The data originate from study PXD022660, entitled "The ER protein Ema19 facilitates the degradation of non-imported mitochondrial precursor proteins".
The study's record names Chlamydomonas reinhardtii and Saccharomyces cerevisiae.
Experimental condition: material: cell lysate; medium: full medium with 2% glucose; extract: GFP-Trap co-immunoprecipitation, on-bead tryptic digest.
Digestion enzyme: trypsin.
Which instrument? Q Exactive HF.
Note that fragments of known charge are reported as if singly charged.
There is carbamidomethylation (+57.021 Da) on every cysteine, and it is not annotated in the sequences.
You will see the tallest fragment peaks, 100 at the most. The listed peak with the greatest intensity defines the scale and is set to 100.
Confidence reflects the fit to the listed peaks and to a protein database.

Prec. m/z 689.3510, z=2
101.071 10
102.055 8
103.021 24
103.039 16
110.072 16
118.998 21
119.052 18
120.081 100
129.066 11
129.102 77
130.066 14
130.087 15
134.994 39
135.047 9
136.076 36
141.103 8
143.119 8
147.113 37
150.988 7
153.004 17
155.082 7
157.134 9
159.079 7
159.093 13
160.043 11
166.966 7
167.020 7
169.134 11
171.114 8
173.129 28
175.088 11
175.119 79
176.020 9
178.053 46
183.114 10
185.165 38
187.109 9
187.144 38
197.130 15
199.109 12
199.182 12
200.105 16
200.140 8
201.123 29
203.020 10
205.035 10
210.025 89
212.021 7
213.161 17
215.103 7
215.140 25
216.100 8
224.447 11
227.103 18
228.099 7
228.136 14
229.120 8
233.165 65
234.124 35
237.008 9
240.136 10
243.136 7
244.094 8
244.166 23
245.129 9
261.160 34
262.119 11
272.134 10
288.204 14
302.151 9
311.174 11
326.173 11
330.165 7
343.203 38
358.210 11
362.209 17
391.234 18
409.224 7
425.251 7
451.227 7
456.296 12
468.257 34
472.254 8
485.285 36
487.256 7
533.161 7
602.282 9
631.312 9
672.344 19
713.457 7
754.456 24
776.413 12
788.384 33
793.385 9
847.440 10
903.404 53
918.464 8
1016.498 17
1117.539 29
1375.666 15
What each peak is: {"102.055": "imm(E)", "120.081": "imm(F)", "129.102": "y1-H2O", "130.087": "y1-NH3", "147.113": "y1", "233.165": "a2", "244.166": "y2", "261.160": "b2", "330.165": "internal TID", "358.210": "y3", "362.209": "b3", "487.256": "y4", "602.282": "y5", "776.413": "b7", "788.384": "y7", "903.404": "y8", "1016.498": "y9", "1117.539": "y10"}
Sequence: FLTIDVSDENPK
Est. probability: 99%
Other contenders: n/a
Mods: none; Chemical formula: C61H96N14O22; Precursor error: +3.7 ppm; Bonds covered: 9 of 11; From protein: Inhibitory regulator protein BUD2/CLA2 (BUD2, P33314); Protein's organism: Saccharomyces cerevisiae